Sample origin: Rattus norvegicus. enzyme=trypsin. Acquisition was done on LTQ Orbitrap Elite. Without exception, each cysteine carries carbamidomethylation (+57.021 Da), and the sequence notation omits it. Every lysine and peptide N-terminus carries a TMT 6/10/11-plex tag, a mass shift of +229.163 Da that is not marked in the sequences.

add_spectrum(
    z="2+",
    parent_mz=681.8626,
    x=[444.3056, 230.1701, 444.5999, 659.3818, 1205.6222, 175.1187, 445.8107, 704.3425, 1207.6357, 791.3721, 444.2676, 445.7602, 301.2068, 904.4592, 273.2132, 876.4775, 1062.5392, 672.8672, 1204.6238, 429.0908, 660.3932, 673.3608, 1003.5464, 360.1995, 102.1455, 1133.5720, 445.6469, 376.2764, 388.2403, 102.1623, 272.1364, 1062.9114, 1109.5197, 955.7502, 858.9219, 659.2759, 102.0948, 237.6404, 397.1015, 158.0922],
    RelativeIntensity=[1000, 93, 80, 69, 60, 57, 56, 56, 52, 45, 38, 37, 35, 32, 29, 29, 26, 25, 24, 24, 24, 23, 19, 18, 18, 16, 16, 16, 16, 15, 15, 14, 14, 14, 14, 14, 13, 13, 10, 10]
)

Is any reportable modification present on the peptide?
Nope.

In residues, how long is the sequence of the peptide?
A total of 11 residues.

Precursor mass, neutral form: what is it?
Evaluating 2 × (m/z − 1.00728) gives 1361.711 Da.

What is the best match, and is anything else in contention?
ASSNDSLVANR, 99%

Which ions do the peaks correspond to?
158.0922 → y1-NH3
175.1187 → y1
230.1701 → intact tag
272.1364 → y2-NH3
273.2132 → a1
301.2068 → b1
360.1995 → y3
388.2403 → b2
659.3818 → y6
704.3425 → b5
791.3721 → b6
904.4592 → b7

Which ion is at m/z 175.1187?
mz=175.1187; ion=y1; description=the last residue (R), charge 1+

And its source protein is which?
Lamina-associated polypeptide 2, isoform beta (Tmpo, Q62733), residues 286 to 296.